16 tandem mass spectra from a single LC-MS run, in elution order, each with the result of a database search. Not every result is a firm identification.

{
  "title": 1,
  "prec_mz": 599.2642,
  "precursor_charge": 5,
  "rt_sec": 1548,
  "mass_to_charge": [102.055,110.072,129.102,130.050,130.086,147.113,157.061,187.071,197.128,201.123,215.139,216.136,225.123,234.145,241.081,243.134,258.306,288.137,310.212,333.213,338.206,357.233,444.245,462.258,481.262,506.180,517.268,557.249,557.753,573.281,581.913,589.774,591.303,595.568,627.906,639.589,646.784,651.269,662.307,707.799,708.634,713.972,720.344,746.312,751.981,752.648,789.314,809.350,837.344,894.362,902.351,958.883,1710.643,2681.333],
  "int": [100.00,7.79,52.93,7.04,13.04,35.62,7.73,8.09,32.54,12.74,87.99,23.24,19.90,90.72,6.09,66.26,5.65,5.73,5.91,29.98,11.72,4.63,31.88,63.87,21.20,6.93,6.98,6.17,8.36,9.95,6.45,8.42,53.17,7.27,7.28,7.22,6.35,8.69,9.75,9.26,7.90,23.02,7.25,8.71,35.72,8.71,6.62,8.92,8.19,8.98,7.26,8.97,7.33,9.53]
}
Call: ELLETGDNREHSHHQDGSDNEEEVSK isolated at M+1
Chance of being right: 80%
Other contenders: ELLETGDN(deam)REHSHHQDGSDNEEEVSK (5%)
Ion assignments for the leading candidate: a(1) 102.055, imm(H) 110.072, y(1)-H2O 129.102, y(1)-NH3 130.086, y(1) 147.113, a(2) 215.139, y(2)-H2O 216.136, b(2)-H2O 225.123, y(2) 234.145, b(2) 243.134, y(3) 333.213, b(3)-H2O 338.206, y(4)-H2O 444.245, y(4) 462.258, y(5) 591.303, y(6) 720.344

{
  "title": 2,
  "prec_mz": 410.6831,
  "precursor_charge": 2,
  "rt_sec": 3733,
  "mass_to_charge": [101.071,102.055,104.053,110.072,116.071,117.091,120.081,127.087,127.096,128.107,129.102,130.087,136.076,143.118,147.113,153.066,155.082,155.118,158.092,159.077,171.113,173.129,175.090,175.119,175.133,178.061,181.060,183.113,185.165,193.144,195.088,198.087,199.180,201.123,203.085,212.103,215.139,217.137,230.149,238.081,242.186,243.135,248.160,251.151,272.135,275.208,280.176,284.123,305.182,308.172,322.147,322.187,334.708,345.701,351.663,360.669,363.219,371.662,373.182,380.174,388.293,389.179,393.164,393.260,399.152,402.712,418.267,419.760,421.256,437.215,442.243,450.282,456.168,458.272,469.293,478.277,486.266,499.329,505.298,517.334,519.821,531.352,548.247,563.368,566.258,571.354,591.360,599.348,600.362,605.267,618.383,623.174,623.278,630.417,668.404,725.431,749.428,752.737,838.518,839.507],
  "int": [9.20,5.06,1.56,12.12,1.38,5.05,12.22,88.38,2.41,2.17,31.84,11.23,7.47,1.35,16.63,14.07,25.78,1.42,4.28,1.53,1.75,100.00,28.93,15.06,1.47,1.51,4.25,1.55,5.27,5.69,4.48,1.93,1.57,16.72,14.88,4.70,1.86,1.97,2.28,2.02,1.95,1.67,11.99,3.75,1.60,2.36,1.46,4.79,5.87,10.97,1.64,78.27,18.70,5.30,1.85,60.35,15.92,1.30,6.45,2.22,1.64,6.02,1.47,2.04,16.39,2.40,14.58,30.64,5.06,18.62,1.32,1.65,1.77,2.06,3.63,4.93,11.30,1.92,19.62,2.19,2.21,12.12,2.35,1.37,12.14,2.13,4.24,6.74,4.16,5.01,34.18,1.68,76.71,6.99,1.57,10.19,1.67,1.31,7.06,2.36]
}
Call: (carb)-GPGEDFR
Chance of being right: 85%
Ion assignments: imm(E) 102.055, imm(F) 120.081, y(1)-NH3 158.092, y(1) 175.119, b(2) 198.087, internal PGE 284.123, y(2) 322.187, y(6)-H2O++ 351.663, y(6)++ 360.669, internal PGED 399.152, y(3) 437.215, y(4)-H2O 548.247, y(4) 566.258, y(5)-H2O 605.267, y(5) 623.278

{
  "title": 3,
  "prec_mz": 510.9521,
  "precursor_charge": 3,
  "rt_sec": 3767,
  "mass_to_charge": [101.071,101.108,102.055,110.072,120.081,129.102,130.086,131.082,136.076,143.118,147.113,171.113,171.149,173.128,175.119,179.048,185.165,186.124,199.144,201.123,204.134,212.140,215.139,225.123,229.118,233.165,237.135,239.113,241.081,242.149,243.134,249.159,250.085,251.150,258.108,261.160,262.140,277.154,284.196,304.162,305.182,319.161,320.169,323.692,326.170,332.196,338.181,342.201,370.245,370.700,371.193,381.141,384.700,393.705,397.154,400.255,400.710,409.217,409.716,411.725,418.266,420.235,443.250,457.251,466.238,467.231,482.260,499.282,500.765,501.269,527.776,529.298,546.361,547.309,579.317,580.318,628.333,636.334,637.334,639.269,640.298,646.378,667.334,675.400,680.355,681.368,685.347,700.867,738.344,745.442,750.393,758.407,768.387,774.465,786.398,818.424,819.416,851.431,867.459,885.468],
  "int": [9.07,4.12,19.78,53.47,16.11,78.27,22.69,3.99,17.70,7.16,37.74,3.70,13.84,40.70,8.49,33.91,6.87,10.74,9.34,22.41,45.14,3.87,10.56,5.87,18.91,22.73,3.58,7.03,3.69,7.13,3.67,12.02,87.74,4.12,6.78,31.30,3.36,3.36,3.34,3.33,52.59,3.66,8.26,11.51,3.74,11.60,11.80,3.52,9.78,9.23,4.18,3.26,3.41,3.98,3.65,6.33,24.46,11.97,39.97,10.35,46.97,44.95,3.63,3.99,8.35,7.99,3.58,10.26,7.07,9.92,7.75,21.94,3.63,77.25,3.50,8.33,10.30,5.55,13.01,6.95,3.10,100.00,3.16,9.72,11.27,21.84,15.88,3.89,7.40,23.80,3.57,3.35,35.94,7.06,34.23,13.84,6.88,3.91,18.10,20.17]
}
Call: KIQEEGTVVELTGK
Chance of being right: 99%
Ion assignments: imm(Q) 101.071, a(1) 101.108, imm(E) 102.055, y(1)-H2O 129.102, y(1)-NH3 130.086, y(1) 147.113, internal VV-CO 171.149, y(2)-H2O 186.124, internal VV 199.144, y(4)-NH3++ 201.123, y(2) 204.134, internal LT 215.139, internal EL-H2O 225.123, internal VE 229.118, internal IQ 242.149, internal EL 243.134, internal QE 258.108, y(3) 305.182, y(6)++ 323.692, internal VEL 342.201, b(3) 370.245, internal IQE 371.193, b(7)-H2O++ 384.700, b(7)++ 393.705, y(4)-H2O 400.255, y(4) 418.266, internal VELT 443.250, b(4)-NH3 482.260, y(5)-H2O 529.298, y(5) 547.309, b(5) 628.333, y(12)-H2O++ 636.334, y(6) 646.378, b(6) 685.347, y(7) 745.442, a(7) 758.407, b(7)-H2O 768.387, b(7) 786.398, b(8)-H2O 867.459, b(8) 885.468

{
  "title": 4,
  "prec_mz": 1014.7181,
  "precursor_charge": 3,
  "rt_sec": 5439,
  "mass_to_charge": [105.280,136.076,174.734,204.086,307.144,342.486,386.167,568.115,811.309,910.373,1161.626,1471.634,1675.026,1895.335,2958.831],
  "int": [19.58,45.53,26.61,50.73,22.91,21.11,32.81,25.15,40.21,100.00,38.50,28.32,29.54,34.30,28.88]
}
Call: VNDGVC(cam)DC(cam)C(cam)DGTDEYNSGIVC(cam)ENTC(cam)K isolated at M+1
Chance of being right: 60%
Ion assignments: imm(Y) 136.076, y(2) 307.144, b(4) 386.167, y(6) 811.309, y(7) 910.373

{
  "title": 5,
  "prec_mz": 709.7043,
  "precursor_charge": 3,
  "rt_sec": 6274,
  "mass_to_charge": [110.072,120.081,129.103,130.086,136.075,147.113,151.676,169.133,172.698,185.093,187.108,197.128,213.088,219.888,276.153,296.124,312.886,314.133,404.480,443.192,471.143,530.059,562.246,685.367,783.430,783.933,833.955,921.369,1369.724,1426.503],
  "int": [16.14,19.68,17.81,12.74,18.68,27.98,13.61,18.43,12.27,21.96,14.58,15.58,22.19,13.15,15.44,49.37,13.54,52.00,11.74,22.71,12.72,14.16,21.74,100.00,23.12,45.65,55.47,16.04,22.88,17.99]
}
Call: DPTFTPVPIQAK(cam)TSPVDEK
Chance of being right: 30%
Ion assignments: imm(F) 120.081, y(1)-H2O 129.103, y(1)-NH3 130.086, y(1) 147.113, internal PV-CO 169.133, a(2) 185.093, internal PV 197.128, b(2) 213.088, y(2) 276.153, b(3)-H2O 296.124, b(3) 314.133, b(4)-H2O 443.192, b(5) 562.246, y(12)++ 685.367, y(14)++ 783.430, y(15)++ 833.955, y(12) 1369.724

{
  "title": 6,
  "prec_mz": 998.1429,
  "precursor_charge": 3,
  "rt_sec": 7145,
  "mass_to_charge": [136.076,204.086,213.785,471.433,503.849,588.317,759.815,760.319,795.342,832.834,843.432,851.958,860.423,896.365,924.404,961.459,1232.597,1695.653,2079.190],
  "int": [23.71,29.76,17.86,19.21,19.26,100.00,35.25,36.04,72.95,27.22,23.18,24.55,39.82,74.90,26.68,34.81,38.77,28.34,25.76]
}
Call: VQNHC(cam)QEPYYQAAVAGTLTGTNPGTWK isolated at M+1
Chance of being right: 60%
Ion assignments: imm(Y) 136.076, y(5) 588.317, b(12)++ 759.815, b(12)++ isotope 760.319, b(13)++ 795.342, y(8) 860.423, b(7) 896.365, y(9) 961.459

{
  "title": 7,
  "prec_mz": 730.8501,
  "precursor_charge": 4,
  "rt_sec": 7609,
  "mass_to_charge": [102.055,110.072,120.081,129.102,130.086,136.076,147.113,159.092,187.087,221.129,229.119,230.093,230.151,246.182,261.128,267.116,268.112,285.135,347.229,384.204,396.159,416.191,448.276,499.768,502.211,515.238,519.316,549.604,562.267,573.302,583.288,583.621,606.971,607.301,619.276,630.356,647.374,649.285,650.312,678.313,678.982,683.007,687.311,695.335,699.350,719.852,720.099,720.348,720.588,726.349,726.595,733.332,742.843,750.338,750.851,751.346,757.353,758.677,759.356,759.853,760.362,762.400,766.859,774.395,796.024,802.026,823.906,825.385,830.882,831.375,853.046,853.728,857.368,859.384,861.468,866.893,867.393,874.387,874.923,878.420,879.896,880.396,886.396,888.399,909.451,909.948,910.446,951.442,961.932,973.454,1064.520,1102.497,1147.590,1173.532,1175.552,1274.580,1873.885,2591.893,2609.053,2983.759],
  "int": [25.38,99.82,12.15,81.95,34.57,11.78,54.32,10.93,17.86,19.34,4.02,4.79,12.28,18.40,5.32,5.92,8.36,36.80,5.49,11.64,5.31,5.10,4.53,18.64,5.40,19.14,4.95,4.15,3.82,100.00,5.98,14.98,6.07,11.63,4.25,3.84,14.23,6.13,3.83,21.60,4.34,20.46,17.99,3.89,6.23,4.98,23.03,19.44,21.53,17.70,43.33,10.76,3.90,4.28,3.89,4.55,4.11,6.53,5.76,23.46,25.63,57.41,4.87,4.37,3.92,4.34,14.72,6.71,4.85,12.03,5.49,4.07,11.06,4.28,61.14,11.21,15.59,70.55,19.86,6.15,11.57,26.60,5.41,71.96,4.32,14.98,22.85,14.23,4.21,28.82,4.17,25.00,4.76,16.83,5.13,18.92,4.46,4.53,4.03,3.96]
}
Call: (carb)-WERPFDVEATKEEDFHVDQATTVK
Chance of being right: 80%
Ion assignments: imm(E) 102.055, imm(H) 110.072, imm(F) 120.081, y(1)-H2O 129.102, y(1)-NH3 130.086, y(1) 147.113, imm(W) 159.092, internal VE 229.119, b(1) 230.093, internal TK 230.151, y(2) 246.182, internal FH 285.135, y(3) 347.229, internal FHV 384.204, y(4) 448.276, y(9)++ 499.768, internal KEED 502.211, b(3) 515.238, y(5) 519.316, y(14)+++ 549.604, y(10)++ 573.302, y(15)+++ 583.288, y(16)+++ 606.971, y(16)+++ isotope 607.301, y(6) 647.374, y(18)+++ 683.007, b(16)+++ 687.311, y(12)++ 695.335, parent-H2O++++ 726.349, parent-NH3++++ 726.595, y(13)-H2O++ 750.851, y(13)-NH3++ 751.346, b(12)-H2O++ 757.353, b(18)+++ 758.677, b(5) 759.356, y(13)++ 759.853, y(7) 762.400, y(14)++ 823.906, b(13)++ 830.882, b(6)-NH3 857.368, y(8) 861.468, b(6) 874.387, b(14)-NH3++ 879.896, b(14)++ 888.399, y(16)++ 909.948, y(16)++ isotope 910.446, b(15)++ 961.932, b(7) 973.454, b(8) 1102.497, b(9) 1173.532, b(10) 1274.580

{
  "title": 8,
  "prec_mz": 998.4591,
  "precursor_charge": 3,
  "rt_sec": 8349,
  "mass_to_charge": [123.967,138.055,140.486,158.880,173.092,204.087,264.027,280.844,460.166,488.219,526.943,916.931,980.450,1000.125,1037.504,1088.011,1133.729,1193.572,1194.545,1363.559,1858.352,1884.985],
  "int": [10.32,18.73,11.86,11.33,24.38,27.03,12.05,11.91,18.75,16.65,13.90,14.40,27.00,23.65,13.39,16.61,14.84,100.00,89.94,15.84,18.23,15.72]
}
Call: TADGDFPDTIQC(cam)AYIHLVPREEC(cam)ER isolated at M+1
Chance of being right: 60%
Ion assignments: b(2) 173.092, b(5) 460.166, y(7)++ 488.219, y(15)++ 980.450, y(19)++ 1193.572

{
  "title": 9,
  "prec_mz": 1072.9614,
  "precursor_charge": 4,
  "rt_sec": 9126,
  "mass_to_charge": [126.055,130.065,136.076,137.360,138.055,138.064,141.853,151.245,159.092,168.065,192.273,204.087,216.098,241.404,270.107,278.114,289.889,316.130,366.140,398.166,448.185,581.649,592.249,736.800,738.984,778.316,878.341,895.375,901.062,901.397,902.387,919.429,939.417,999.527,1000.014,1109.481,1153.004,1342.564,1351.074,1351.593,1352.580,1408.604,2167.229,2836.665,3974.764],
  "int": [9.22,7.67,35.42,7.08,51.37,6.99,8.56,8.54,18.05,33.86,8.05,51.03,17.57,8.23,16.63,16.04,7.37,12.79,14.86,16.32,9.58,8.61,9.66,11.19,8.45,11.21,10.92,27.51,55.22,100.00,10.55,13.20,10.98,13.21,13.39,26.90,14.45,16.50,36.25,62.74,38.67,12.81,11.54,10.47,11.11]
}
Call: WESNYNTQATNYNPGDQSTDYGIFQIN(deam)SHYWC(cam)NNGK isolated at M+1
Chance of being right: 35%
Other contenders: WESNYNTQATNYNPGDQSTDYGIFQ(deam)INSHYWC(cam)NNGK isolated at M+1 (10%); WESNYNTQATNYNPGDQSTDYGIFQINSHYWC(cam)NNGK isolated at M+2 (5%)
Ion assignments for the leading candidate: imm(Y) 136.076, imm(W) 159.092, internal NT 216.098, internal PGD 270.107, internal NY 278.114, b(2) 316.130, internal PGDQ 398.166, y(5) 592.249, y(6) 778.316, b(7)-NH3 878.341, b(7) 895.375, y(23)+++ 901.397, y(24)+++ 939.417, y(18)++ 1109.481, y(19)++ 1153.004, y(23)-H2O++ 1342.564, y(23)++ 1351.593, y(24)++ 1408.604

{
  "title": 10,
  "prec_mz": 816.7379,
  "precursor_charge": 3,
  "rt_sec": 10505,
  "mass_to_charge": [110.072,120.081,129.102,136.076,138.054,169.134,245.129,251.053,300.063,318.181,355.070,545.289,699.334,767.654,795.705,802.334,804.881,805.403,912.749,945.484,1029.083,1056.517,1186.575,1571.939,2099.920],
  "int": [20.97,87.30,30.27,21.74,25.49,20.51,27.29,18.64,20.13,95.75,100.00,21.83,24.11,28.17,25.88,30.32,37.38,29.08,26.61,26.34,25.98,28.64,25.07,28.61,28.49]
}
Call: GFIYPM(ox)LPGGPGGPGSEDVAVWAR isolated at M+2
Chance of being right: 50%
Other contenders: GFIYP(ox)MLPGGPGGPGSEDVAVWAR isolated at M+2 (5%)
Ion assignments for the leading candidate: imm(F) 120.081, imm(Y) 136.076, b(3) 318.181, y(14)++ 699.334, y(17)++ 804.881, y(8) 945.484, y(21)-NH3++ 1056.517, y(11) 1186.575

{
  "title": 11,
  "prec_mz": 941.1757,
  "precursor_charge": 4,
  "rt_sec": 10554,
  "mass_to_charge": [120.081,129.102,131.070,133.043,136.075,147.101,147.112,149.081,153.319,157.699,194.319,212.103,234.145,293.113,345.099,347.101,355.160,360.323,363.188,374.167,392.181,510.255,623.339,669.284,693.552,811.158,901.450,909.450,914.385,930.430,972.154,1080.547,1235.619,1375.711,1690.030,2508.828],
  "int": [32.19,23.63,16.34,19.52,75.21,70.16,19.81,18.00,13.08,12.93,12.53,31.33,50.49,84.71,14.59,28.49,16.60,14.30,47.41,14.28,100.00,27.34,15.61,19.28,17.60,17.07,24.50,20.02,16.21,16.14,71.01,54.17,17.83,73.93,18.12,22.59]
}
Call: ADC(cam)VQTLLLDQQRM(ox)FGSSVTDC(cam)SSNFC(cam)LFESK isolated at M+2
Chance of being right: 85%
Ion assignments: imm(F) 120.081, y(1)-H2O 129.102, imm(C(cam)) 133.043, y(1) 147.112, y(2) 234.145, b(3) 347.101, y(3) 363.188, y(4) 510.255, y(5) 623.339, b(8) 901.450, y(7) 930.430

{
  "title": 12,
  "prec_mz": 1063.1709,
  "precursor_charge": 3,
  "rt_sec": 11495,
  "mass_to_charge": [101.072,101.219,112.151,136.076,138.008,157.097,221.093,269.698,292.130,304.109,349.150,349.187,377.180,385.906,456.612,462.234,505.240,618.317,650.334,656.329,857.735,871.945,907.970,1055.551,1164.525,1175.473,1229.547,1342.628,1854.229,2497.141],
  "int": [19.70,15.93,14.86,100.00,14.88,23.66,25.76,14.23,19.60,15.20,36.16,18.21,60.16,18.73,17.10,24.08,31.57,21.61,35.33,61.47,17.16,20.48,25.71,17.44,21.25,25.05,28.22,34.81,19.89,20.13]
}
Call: (carb)-LGYQLIEGNQVLHSFTAVC(cam)QDDGTWHR
Chance of being right: 40%
Ion assignments: imm(Q) 101.072, imm(Y) 136.076, b(1) 157.097, internal GY 221.093, internal YQ 292.130, internal GYQ 349.150, a(3) 349.187, b(3) 377.180, internal GYQL 462.234, b(4) 505.240, b(5) 618.317, y(5) 656.329, b(15)++ 871.945, y(20)++ 1164.525

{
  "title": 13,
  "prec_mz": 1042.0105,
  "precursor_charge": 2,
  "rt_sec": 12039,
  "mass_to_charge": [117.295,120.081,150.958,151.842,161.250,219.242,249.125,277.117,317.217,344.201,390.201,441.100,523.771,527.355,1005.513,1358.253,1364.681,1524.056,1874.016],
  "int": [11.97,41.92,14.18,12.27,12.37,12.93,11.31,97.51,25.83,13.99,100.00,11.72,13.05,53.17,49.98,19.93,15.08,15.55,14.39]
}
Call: FELLGC(cam)ELDGC(cam)FNPLGLK isolated at M+1
Chance of being right: 90%
Ion assignments: imm(F) 120.081, a(2) 249.125, b(2) 277.117, y(3) 317.217, b(3) 390.201, y(5) 527.355, y(9) 1005.513

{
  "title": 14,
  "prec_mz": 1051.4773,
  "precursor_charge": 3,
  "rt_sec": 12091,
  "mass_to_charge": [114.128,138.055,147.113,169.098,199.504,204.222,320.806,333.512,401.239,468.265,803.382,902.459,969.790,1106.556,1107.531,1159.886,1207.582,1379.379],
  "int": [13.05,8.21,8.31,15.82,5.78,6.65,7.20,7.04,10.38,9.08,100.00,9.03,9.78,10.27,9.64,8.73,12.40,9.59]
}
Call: YRGDQDATM(ox)SILDISMMTGFVPDTDDLK isolated at M+1
Chance of being right: 25%
Other contenders: YRGDQDATMSILDISM(ox)MTGFVPDTDDLK isolated at M+1 (15%); YRGDQDATMSILDISMM(ox)TGFVPDTDDLK isolated at M+1 (10%); YRGDQ(deam)DATM(ox)SILDISMMTGFVPDTDDLK (10%)
Ion assignments for the leading candidate: y(1) 147.113, y(7) 803.382, y(8) 902.459, y(10) 1106.556, y(11) 1207.582

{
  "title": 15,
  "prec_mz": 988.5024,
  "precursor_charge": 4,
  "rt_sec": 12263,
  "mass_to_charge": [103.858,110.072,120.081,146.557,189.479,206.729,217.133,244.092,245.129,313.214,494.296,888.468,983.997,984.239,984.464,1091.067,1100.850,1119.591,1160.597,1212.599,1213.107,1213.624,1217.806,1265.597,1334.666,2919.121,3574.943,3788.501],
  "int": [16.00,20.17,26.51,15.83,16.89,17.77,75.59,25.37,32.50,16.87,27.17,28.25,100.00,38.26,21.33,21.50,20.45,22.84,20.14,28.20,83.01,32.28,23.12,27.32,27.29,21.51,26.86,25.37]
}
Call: QDDGGSGLRPLSVPFPFFGAEHSGLYVNNNGIISFLK isolated at M+1
Chance of being right: 60%
Ion assignments: imm(H) 110.072, imm(F) 120.081, b(2) 244.092, y(4) 494.296, y(16)++ 888.468, parent-NH3++++ 983.997, parent-NH3++++ isotope 984.239, y(10) 1119.591, y(22)++ 1212.599, y(22)++ isotope 1213.107, b(13)-NH3 1265.597, y(24)++ 1334.666

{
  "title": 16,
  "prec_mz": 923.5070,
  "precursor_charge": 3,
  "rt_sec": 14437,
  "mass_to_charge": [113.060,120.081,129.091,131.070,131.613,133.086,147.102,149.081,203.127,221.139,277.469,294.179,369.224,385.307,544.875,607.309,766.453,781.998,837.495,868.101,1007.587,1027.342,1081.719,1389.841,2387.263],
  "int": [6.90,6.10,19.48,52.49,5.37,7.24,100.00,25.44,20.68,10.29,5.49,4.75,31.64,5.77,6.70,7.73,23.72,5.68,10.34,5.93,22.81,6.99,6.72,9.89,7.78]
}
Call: QSM(ox)DLVELVSLFPTLAGLAGLQVPPR isolated at M+1
Chance of being right: 55%
Ion assignments: imm(F) 120.081, internal VPP 294.179, y(3) 369.224, y(7) 766.453, y(8) 837.495, y(10) 1007.587, y(14) 1389.841

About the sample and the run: The sample material stems from Macaca mulatta. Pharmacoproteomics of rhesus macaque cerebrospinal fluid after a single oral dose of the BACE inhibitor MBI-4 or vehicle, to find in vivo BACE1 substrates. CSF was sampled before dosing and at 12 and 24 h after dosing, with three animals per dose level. Experimental condition: material: cerebrospinal fluid. For digestion, trypsin was used. The mass spectrometer used was Q Exactive, with HCD as the fragmentation method.